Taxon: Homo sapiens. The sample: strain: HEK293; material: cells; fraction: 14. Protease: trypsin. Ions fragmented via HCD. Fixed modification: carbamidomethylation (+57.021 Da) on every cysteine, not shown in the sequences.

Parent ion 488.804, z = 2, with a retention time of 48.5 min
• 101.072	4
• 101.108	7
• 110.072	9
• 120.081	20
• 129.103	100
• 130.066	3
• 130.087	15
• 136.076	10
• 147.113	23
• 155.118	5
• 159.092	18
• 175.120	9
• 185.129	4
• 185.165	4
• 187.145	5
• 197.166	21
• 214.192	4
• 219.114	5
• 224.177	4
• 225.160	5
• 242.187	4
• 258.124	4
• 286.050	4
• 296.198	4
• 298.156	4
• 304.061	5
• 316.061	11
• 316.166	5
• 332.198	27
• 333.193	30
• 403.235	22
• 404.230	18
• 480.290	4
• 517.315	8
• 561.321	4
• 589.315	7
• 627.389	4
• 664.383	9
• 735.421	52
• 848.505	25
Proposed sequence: KIAFIAWK
Estimated probability: 99%
Alternatives: none
Chemical formula: C50H77N11O9; Theoretical neutral mass: 975.5906 Da; Bond coverage: 7 of 7; Protein match: Telomere-associated protein RIF1 (RIF1, Q5UIP0); Residues: 291-298; Organism: Homo sapiens
What each peak is: 101.108 = a1, 120.081 = immonium F, 129.103 = y1-H2O, 130.087 = y1-NH3, 147.113 = y1, 159.092 = immonium W, 185.129 = int IA, 214.192 = a2, 219.114 = int AF, 224.177 = b2-H2O, 225.160 = b2-NH3, 242.187 = b2, 258.124 = int AW, 296.198 = b3-NH3, 316.166 = y2-NH3, 332.198 = int IAF, 333.193 = y2, 403.235 = int AFIA, 404.230 = y3, 480.290 = precursor-NH3++, 517.315 = y4, 627.389 = b6-NH3, 664.383 = y5, 735.421 = y6, 848.505 = y7